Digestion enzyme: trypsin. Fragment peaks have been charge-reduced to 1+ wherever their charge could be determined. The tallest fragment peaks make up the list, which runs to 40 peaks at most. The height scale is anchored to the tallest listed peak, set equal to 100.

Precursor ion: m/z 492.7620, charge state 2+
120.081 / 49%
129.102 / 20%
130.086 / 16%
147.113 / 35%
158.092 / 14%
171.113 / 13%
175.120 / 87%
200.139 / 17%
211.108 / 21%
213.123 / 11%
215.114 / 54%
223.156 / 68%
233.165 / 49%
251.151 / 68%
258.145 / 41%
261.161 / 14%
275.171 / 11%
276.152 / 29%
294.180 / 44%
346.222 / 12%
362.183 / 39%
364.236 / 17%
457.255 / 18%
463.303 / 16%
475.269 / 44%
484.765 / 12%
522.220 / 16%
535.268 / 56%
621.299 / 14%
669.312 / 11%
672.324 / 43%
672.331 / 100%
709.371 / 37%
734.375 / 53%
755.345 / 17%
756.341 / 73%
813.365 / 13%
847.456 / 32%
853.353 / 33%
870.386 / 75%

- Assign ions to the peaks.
  147.113: y1 +K
276.152: y2 +E
522.220: y4 +MD
621.299: y5 +V
734.375: y6 +L
847.456: y7 +L
251.151: b2 +HL
364.236: b3 +L
463.303: b4 +V
709.371: b6 +MD
129.102: y1-18
130.086: y1-17
258.145: y2-18
346.222: b3-18
223.156: a2

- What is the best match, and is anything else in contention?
  HLLVMDEK
Probability: 0.99